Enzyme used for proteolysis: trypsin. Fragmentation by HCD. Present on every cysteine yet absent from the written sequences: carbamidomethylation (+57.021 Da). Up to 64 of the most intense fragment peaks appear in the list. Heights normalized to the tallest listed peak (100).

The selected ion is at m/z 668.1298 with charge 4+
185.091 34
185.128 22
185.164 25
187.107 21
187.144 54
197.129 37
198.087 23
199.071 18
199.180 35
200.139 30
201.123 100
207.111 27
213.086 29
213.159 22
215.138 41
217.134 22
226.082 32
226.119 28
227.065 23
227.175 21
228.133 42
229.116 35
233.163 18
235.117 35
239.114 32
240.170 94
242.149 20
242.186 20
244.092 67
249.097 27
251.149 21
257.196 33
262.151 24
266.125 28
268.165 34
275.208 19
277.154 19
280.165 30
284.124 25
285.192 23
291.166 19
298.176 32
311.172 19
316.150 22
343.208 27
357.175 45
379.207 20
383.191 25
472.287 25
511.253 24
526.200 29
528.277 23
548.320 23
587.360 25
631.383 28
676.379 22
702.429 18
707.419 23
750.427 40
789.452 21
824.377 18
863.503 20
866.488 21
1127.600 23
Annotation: -
Sequence: unknown